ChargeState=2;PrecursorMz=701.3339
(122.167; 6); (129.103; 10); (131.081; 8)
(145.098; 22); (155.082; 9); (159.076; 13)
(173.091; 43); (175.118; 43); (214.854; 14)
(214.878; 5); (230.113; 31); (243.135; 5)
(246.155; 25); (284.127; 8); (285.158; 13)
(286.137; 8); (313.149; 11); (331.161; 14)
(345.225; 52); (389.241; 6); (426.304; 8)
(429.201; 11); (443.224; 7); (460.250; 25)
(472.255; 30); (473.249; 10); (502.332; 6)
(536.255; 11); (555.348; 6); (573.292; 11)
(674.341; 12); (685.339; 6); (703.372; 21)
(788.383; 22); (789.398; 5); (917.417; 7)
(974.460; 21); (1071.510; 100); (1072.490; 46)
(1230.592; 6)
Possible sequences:
1) TAGTPGENTTPEAR [99%]
Elemental formula: C56H92N18O24
Intensity explained: 61%
Backbone bonds with an ion: 11 of 13
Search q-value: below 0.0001
Measured neutral mass: 1400.653 Da
Fragment ions:
(122.167; 6) = ?; (129.103; 10) = ?; (131.081; 8) = internal GT-CO
(145.098; 22) = a2; (155.082; 9) = b2-H2O; (159.076; 13) = internal GT
(173.091; 43) = b2; (175.118; 43) = y1; (214.854; 14) = ?
(214.878; 5) = ?; (230.113; 31) = b3; (243.135; 5) = ?
(246.155; 25) = y2; (284.127; 8) = ?; (285.158; 13) = ?
(286.137; 8) = ?; (313.149; 11) = b4-H2O; (331.161; 14) = b4
(345.225; 52) = ?; (389.241; 6) = ?; (426.304; 8) = ?
(429.201; 11) = ?; (443.224; 7) = ?; (460.250; 25) = ?
(472.255; 30) = y4; (473.249; 10) = ?; (502.332; 6) = ?
(536.255; 11) = y10^2+; (555.348; 6) = ?; (573.292; 11) = y5
(674.341; 12) = y6; (685.339; 6) = ?; (703.372; 21) = ?
(788.383; 22) = y7; (789.398; 5) = ?; (917.417; 7) = y8
(974.460; 21) = y9; (1071.510; 100) = y10; (1072.490; 46) = ?
(1230.592; 6) = ?

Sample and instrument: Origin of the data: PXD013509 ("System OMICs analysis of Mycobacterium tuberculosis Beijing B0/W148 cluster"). The sample under study is from Mycobacterium tuberculosis. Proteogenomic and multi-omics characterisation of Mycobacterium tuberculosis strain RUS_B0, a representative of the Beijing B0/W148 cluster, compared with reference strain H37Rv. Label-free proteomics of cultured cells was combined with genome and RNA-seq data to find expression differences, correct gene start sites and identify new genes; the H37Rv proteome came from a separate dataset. Sample details: material: cells; medium: Middlebrook 7H9 with OADC; extract: whole-cell lysate, in-gel trypsin digest. Proteolysis: trypsin. Run on Q Exactive.